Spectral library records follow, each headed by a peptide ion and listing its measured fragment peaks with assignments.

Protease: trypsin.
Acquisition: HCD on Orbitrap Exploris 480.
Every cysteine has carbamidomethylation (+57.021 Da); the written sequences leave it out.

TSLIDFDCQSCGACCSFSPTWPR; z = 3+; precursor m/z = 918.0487
> moz = 101.071; relInt = 7; ion = immonium Q
> moz = 120.081; relInt = 22; ion = immonium F
> moz = 130.065; relInt = 9
> moz = 133.043; relInt = 35; ion = immonium C(cam)
> moz = 136.075; relInt = 7
> moz = 147.112; relInt = 7
> moz = 159.092; relInt = 17; ion = immonium W
> moz = 175.119; relInt = 17; ion = y1+
> moz = 178.064; relInt = 11
> moz = 189.086; relInt = 11; ion = b2+
> moz = 200.138; relInt = 6
> moz = 211.143; relInt = 7
> moz = 215.138; relInt = 7
> moz = 248.068; relInt = 7; ion = internal-SC
> moz = 272.171; relInt = 100; ion = y2+
> moz = 284.160; relInt = 41; ion = b3-H2O+
> moz = 288.117; relInt = 10
> moz = 289.094; relInt = 11; ion = internal-CQ
> moz = 302.171; relInt = 33; ion = b3+
> moz = 331.197; relInt = 7
> moz = 387.186; relInt = 14
> moz = 387.256; relInt = 9; ion = a4+
> moz = 415.254; relInt = 21; ion = b4+
> moz = 458.252; relInt = 17; ion = y3+
> moz = 481.272; relInt = 10
> moz = 482.261; relInt = 7
> moz = 500.272; relInt = 18
> moz = 512.269; relInt = 7; ion = b5-H2O+
> moz = 530.279; relInt = 12; ion = b5+
> moz = 559.297; relInt = 7; ion = y4+
> moz = 581.326; relInt = 8
> moz = 594.354; relInt = 9
> moz = 599.333; relInt = 7
> moz = 649.767; relInt = 7
> moz = 656.352; relInt = 80; ion = y5+
> moz = 677.345; relInt = 9; ion = b6+
> moz = 724.324; relInt = 9
> moz = 743.384; relInt = 71; ion = y6+
> moz = 792.372; relInt = 12; ion = b7+
> moz = 804.499; relInt = 7
> moz = 805.498; relInt = 10
> moz = 818.965; relInt = 11
> moz = 890.446; relInt = 44; ion = y7+
> moz = 905.497; relInt = 7
> moz = 977.482; relInt = 51; ion = y8+
> moz = 979.477; relInt = 7
> moz = 997.542; relInt = 13
> moz = 1031.561; relInt = 9
> moz = 1077.562; relInt = 34
> moz = 1080.459; relInt = 10; ion = b9+
> moz = 1105.558; relInt = 7
> moz = 1118.489; relInt = 8
> moz = 1119.505; relInt = 9; ion = y9-H2O+
> moz = 1127.091; relInt = 12
> moz = 1128.079; relInt = 7
> moz = 1137.514; relInt = 40; ion = y9+
> moz = 1286.598; relInt = 7
> moz = 1291.638; relInt = 8
> moz = 1297.548; relInt = 28; ion = y10+
> moz = 1368.556; relInt = 7; ion = y11+
> moz = 1378.687; relInt = 9
> moz = 1425.598; relInt = 13; ion = y12+
> moz = 1455.599; relInt = 8; ion = b13+
> moz = 1672.641; relInt = 7; ion = y14+
Probability correct: 99%